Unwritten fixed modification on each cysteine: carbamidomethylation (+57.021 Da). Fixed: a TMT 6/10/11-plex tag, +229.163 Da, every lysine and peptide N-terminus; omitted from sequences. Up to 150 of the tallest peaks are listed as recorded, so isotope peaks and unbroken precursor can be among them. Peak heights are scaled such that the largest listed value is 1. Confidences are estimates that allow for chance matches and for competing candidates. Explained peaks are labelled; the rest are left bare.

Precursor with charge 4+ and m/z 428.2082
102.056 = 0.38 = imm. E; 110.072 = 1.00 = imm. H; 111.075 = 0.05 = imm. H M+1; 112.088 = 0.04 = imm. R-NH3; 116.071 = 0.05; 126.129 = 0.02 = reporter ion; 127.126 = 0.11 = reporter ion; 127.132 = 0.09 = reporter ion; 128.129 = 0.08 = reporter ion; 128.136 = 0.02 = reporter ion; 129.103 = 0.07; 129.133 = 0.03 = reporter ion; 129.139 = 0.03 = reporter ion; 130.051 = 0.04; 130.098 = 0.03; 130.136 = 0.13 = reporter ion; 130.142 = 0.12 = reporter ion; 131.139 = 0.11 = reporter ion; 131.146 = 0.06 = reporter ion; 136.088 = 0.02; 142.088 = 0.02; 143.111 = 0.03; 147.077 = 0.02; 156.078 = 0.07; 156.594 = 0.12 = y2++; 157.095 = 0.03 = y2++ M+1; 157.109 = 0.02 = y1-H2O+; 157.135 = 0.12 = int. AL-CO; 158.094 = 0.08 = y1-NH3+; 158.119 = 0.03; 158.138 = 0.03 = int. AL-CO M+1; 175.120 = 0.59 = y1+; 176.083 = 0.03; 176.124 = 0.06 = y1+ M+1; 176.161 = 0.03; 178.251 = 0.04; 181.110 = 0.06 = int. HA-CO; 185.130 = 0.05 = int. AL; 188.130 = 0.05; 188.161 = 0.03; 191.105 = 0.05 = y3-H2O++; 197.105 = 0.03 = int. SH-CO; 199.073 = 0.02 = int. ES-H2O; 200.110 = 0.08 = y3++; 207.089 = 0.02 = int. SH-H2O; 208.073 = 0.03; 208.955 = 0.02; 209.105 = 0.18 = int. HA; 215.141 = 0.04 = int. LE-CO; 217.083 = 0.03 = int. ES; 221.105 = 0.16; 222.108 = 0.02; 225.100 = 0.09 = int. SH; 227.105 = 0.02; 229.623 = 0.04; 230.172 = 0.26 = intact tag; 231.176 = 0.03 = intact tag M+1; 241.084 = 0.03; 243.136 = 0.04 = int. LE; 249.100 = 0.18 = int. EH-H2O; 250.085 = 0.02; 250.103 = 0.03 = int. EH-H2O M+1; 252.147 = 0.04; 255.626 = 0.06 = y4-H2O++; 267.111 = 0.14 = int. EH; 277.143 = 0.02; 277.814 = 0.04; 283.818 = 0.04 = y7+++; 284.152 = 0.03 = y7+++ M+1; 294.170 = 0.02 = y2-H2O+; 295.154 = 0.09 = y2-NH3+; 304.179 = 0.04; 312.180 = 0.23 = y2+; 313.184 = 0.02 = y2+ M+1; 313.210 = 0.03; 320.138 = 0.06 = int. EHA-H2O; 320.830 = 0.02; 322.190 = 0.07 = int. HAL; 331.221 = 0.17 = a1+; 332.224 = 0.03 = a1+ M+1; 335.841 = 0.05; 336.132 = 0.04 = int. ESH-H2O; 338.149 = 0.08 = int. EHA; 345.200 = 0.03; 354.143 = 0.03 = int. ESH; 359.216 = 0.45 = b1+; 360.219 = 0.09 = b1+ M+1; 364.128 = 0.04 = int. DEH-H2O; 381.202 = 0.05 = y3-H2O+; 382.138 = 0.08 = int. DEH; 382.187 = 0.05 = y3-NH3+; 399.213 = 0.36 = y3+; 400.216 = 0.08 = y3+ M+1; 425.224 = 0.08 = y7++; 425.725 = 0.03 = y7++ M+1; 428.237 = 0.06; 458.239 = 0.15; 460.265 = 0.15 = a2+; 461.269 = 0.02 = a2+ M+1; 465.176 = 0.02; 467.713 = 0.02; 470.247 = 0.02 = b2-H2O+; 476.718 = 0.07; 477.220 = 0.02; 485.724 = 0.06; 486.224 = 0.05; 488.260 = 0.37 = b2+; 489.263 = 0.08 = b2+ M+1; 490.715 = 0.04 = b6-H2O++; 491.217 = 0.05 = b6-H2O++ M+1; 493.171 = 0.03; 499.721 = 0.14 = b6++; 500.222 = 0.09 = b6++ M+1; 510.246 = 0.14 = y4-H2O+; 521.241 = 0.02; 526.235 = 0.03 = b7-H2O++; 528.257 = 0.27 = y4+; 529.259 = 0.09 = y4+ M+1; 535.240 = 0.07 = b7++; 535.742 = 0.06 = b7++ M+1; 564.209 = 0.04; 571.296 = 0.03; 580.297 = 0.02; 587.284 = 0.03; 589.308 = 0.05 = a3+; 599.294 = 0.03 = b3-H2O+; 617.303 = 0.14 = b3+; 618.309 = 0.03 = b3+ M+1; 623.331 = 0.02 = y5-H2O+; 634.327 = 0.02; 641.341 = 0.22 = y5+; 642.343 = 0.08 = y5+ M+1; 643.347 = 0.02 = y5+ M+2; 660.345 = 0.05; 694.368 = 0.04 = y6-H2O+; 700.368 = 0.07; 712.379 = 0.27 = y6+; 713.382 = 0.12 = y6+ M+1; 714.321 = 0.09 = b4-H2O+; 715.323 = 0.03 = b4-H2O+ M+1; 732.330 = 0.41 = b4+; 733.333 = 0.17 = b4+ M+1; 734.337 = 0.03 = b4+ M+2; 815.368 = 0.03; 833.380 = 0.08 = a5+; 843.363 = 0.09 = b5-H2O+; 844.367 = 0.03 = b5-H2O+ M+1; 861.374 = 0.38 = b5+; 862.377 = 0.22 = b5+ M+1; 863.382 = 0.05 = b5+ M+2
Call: EEQ(+0.98)DEHALESHR
Posterior probability: 0.99
PTMs: deamidation on Q3
Molecular formula: C67[13C]4H109N20[15N]O28
Calculated mass: 1708.7855 Da
Share of listed intensity explained: 85%
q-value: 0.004
Protein: Acetyl-CoA acetyltransferase (Dhaf_3545, B8FQA2)
Observed mass: 1708.804 Da
Residues the ladder does not order: none

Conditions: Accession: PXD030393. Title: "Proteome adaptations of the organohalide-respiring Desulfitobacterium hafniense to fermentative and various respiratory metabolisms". The sample derives from Desulfitobacterium hafniense DCB-2. Sample details: strain: DCB-2; material: cells; extract: OFF-Gel peptide fraction; fraction: 01. Protease: trypsin. Instrument = Orbitrap Fusion Lumos; fragmentation = HCD.